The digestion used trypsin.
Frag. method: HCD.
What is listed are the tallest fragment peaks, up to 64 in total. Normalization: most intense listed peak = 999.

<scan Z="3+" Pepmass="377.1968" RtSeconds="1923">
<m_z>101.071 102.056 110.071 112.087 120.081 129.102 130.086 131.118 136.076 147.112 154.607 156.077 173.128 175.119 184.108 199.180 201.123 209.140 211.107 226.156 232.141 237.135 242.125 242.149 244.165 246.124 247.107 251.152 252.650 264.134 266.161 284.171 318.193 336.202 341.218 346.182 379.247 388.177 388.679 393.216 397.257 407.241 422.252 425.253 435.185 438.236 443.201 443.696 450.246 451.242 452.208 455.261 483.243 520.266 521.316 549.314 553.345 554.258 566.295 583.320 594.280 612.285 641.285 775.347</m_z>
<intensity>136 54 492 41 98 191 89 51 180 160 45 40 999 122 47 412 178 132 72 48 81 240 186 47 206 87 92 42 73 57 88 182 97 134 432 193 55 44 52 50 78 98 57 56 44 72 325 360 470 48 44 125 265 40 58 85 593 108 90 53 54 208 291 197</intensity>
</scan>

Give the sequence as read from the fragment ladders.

A precursor at m/z 377.1968 with charge 3+ means a neutral mass of 1128.569 Da.

Take water plus a proton (19.018) as the start and read the y series from the C-terminus:
y1 175.119: +156.101 = R
y2 232.141: +57.022 = G
y3 346.182: +114.041 = N
y4 483.243: +137.061 = H
y5 612.285: +129.042 = E
y6 775.347: +163.062 = Y
Between the last y ion and the whole peptide (MH+): 354.23 = a stretch that the mass alone does not identify

These steps get as far as [354.23 Da]YEHNGR, leaving the gaps open.

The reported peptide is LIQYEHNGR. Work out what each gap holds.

Gap 354.23 -> LIQ (354.227)
The whole peptide comes to 1128.568 Da, against 1128.569 measured.

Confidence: secure, 99%
Interpreted peaks: 101.071 Q immonium; 102.056 E immonium; 110.071 H immonium; 112.087 R-NH3 immonium; 136.076 Y immonium; 175.119 y1+; 199.180 a2+; 232.141 y2+; 242.125 y4++; 346.182 y3+; 388.177 y6++; 443.201 y7-H2O++; 443.696 y7-NH3++; 452.208 y7++; 483.243 y4+; 594.280 y5-H2O+; 612.285 y5+; 775.347 y6+
Apparently also in the isolation window: HVVNVQNPPK, 3+, precursor 377.88. Ions: 147.112 y1+; 237.135 b2+; 244.165 y2+; 336.202 b3+; 341.218 y3+; 450.246 b4+; 455.261 y4+; 549.314 b5+; 583.320 y5+